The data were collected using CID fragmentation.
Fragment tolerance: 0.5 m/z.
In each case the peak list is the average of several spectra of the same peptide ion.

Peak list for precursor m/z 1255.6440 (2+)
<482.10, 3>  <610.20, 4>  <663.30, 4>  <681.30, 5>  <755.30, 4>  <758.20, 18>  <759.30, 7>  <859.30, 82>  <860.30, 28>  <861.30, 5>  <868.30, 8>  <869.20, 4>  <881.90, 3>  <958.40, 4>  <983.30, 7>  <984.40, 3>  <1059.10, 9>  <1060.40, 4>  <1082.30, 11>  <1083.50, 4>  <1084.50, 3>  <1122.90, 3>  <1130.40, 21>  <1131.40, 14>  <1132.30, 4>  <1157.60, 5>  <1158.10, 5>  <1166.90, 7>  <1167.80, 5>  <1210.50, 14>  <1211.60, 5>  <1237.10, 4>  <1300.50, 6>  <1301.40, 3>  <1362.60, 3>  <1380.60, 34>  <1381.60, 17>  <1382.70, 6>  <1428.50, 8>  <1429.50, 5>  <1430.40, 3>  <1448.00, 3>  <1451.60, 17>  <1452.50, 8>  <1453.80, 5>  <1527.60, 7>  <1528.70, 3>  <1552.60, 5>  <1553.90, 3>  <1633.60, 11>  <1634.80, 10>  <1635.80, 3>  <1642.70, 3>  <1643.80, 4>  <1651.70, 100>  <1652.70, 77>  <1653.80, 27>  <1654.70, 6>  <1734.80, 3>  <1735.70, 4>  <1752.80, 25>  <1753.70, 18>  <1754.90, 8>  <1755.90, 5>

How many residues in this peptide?
It has 24 residues.

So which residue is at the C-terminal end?
It is cysteine (C).

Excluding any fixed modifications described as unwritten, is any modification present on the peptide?
Modified: yes (carbamidomethylation on C24).

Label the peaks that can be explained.
* 758.20 = y7
* 859.30 = y8 +T
* 958.40 = y9 +V
* 1130.40 = y11 +AT
* 1300.50 = y13 +GI
* 1527.60 = y15 +VQ
* 1642.70 = y16 +D
* 755.30 = b7
* 868.30 = b8 +L
* 983.30 = b9 +D
* 1082.30 = b10 +V
* 1210.50 = b11 +Q
* 1380.60 = b13 +GI
* 1451.60 = b14 +A
* 1552.60 = b15 +T
* 1651.70 = b16 +V
* 1752.80 = b17 +T
* 1362.60 = b13-H2O
* 1633.60 = b16-H2O
* 1734.80 = b17-H2O
* 1735.70 = b17-NH3
* 759.30 = y7 isotope
* 860.30 = y8 isotope
* 869.20 = b8 isotope
* 984.40 = b9 isotope
* 1083.50 = b10 isotope
* 1131.40 = y11 isotope
* 1211.60 = b11 isotope
* 1301.40 = y13 isotope
* 1381.60 = b13 isotope
* 1452.50 = b14 isotope
* 1528.70 = y15 isotope
* 1643.80 = y16 isotope
* 1652.70 = b16 isotope
* 1753.70 = b17 isotope

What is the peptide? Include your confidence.
DKPEDAVLDVQGIATVTPAIVQAC(cam)
Confidence: 99%

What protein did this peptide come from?
Acid stress chaperone HdeA (hdeA, P0AES9), residues 64 to 87.

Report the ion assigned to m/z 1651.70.
Assignment for m/z 1651.70: b16, i.e. the first 16 residues (DKPEDAVLDVQGIATV), charge 1+.

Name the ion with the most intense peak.
The ion b16 accounts for m/z 1651.70: the first 16 residues (DKPEDAVLDVQGIATV), charge 1+.